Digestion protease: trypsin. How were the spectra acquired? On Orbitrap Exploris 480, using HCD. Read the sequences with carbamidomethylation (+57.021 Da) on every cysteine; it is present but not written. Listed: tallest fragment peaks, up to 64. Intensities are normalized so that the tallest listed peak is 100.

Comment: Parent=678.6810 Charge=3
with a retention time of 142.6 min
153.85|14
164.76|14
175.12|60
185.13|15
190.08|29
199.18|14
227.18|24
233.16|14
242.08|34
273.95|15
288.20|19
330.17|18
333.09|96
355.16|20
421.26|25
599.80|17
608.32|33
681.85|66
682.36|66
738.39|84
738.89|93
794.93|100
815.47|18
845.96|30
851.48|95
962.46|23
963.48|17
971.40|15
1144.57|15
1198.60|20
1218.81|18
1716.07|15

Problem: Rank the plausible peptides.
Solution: DGCLLLFPRPEWEVFR [confident, 99%]

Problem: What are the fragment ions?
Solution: y12++ 794.93; b3 333.09; y13++ 851.48; y11++ isotope 738.89; y11++ 738.39; y10++ isotope 682.36; y10++ 681.85; y1 175.12; y9++ 608.32; y3 421.26; internal LL 227.18; y7 962.46; y9-NH3 1198.60; y9-NH3++ 599.80; internal LL-CO 199.18

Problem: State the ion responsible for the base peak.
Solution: The ion y12++ accounts for m/z 794.93: the last 12 residues (LLFPRPEWEVFR), charge 2+.

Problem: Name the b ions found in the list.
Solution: b3.